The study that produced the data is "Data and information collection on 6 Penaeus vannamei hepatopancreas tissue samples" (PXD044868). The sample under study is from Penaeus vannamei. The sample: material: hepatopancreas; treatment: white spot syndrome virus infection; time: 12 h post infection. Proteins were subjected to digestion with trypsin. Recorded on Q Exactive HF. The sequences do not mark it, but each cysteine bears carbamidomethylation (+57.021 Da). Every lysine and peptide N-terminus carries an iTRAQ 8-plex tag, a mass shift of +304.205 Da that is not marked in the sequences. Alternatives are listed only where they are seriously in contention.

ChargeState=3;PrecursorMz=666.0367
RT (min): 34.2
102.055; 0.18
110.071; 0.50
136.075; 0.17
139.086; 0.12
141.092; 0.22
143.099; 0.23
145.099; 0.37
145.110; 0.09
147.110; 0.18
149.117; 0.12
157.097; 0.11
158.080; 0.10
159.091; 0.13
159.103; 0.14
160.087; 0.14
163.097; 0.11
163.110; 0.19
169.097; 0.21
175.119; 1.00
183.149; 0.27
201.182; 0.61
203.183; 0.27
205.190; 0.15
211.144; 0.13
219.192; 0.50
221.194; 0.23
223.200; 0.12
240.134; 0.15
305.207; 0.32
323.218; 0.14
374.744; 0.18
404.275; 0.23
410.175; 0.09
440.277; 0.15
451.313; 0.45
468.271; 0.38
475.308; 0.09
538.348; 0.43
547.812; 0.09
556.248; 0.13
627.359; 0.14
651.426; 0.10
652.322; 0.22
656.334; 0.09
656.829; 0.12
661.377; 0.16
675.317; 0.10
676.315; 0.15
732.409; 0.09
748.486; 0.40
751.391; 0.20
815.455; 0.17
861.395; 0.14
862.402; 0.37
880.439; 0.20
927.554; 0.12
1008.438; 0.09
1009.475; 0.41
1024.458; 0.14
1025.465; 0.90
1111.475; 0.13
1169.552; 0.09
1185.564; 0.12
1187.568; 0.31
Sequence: SMEVEEPAAPISK (prob. 99%)
Modifications: only the fixed ones
Molecular formula: C73[13C]14H146N20[15N]2O28S
Mass error: +3.7 ppm
Matched intensity: 19%
Bond coverage: 8 of 12
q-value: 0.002
Ions assigned:
102.055; 0.18 (immonium E)
110.071; 0.50 (?)
136.075; 0.17 (?)
139.086; 0.12 (?)
141.092; 0.22 (?)
143.099; 0.23 (?)
145.099; 0.37 (?)
145.110; 0.09 (?)
147.110; 0.18 (?)
149.117; 0.12 (?)
157.097; 0.11 (?)
158.080; 0.10 (?)
159.091; 0.13 (?)
159.103; 0.14 (?)
160.087; 0.14 (?)
163.097; 0.11 (?)
163.110; 0.19 (?)
169.097; 0.21 (?)
175.119; 1.00 (?)
183.149; 0.27 (?)
201.182; 0.61 (?)
203.183; 0.27 (?)
205.190; 0.15 (?)
211.144; 0.13 (?)
219.192; 0.50 (?)
221.194; 0.23 (?)
223.200; 0.12 (?)
240.134; 0.15 (?)
305.207; 0.32 (?)
323.218; 0.14 (?)
374.744; 0.18 (y4^2+)
404.275; 0.23 (?)
410.175; 0.09 (?)
440.277; 0.15 (?)
451.313; 0.45 (y1)
468.271; 0.38 (?)
475.308; 0.09 (?)
538.348; 0.43 (y2)
547.812; 0.09 (?)
556.248; 0.13 (?)
627.359; 0.14 (?)
651.426; 0.10 (y3)
652.322; 0.22 (b3)
656.334; 0.09 (?)
656.829; 0.12 (?)
661.377; 0.16 (?)
675.317; 0.10 (?)
676.315; 0.15 (?)
732.409; 0.09 (?)
748.486; 0.40 (y4)
751.391; 0.20 (b4)
815.455; 0.17 (?)
861.395; 0.14 (?)
862.402; 0.37 (?)
880.439; 0.20 (b5)
927.554; 0.12 (?)
1008.438; 0.09 (?)
1009.475; 0.41 (b6)
1024.458; 0.14 (?)
1025.465; 0.90 (?)
1111.475; 0.13 (?)
1169.552; 0.09 (?)
1185.564; 0.12 (?)
1187.568; 0.31 (?)